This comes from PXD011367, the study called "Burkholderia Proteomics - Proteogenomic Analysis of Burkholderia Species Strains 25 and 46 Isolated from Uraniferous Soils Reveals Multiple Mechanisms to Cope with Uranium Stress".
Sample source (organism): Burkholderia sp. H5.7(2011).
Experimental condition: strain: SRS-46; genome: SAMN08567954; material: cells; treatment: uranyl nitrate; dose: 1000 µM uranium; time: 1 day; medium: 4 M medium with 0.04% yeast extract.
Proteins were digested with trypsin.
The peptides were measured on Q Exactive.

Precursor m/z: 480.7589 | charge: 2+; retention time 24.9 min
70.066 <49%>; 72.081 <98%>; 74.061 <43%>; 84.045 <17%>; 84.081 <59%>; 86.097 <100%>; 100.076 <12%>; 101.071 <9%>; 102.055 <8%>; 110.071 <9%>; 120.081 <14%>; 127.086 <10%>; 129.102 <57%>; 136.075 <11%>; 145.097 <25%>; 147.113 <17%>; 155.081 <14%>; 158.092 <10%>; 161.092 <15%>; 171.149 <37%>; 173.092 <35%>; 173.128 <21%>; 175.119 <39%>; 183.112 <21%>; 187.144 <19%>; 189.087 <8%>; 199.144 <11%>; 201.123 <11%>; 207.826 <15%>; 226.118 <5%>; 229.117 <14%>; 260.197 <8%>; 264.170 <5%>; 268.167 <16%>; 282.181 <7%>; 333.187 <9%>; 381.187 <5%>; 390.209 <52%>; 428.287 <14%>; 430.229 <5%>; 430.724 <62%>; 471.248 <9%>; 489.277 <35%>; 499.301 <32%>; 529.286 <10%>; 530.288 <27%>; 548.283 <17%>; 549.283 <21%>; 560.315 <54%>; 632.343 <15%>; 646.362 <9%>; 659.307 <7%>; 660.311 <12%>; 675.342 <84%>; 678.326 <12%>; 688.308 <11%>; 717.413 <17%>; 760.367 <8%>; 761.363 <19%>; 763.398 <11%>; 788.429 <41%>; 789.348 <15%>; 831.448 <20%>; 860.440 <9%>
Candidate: ATLDAVGGTR
Estimated probability: 99%
Alternatives: none close
Theoretical neutral mass: 959.5036 Da
Error: -0.4 ppm
Backbone bonds with an ion: 7 of 9
Fragment annotation: 86.097 imm(L/I) | 72.081 imm(V) | 675.342 y_7 | 560.315 y_6 | 390.209 y_4 | 74.061 imm(T) | 788.429 y_8 | 175.119 y_1 | 173.092 b_2 | 489.277 y_5 | 145.097 a_2 | 268.167 b_3-H2O | 155.081 b_2-H2O | 229.117 internal LD | 201.123 internal LD-CO | 158.092 y_1-NH3 | 333.187 y_3